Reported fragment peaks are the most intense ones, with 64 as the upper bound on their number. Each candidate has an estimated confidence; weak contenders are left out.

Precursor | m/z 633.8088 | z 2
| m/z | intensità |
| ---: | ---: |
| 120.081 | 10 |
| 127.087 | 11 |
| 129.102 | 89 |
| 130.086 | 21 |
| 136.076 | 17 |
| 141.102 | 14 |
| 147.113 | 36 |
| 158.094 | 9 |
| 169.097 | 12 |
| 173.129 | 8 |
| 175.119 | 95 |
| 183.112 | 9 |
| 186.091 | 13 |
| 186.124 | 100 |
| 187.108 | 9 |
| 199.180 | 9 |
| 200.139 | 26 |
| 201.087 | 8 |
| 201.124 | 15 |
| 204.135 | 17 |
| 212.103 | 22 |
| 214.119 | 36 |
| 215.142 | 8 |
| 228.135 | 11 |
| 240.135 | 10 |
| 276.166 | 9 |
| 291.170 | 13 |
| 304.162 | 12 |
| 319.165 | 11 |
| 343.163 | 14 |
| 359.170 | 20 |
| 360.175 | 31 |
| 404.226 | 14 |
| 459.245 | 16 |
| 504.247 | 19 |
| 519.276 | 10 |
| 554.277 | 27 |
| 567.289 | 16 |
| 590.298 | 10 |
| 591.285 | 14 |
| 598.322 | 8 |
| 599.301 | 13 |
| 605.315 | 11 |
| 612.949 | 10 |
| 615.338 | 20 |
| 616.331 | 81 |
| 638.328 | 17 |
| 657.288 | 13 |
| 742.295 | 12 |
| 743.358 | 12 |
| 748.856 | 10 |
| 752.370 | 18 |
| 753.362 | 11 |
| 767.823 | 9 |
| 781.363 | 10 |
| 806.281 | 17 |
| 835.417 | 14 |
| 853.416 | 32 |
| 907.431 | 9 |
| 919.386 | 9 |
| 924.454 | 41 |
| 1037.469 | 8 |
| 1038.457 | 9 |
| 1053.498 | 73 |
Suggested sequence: NVEATNAYTQR - secure
Mods: none; Mass error: +2.4 ppm; Observed mass: 1265.603 Da; Order not fixed by the main ion series: N1-V2, T9-Q10
Fragment annotation: 175.119 y1+ | 404.226 y3+ | 567.289 y4+ | 638.328 y5+ | 752.370 y6+ | 853.416 y7+ | 924.454 y8+ | 1053.498 y9+ | 214.119 b2+ | 343.163 b3+ | 158.094 y1-NH3+ | 907.431 y8-NH3+ | 186.124 a2+ | 136.076 Imm-Y

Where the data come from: Conditions of this sample: strain: H9c2. The sample was digested using trypsin. Fragmentation by HCD.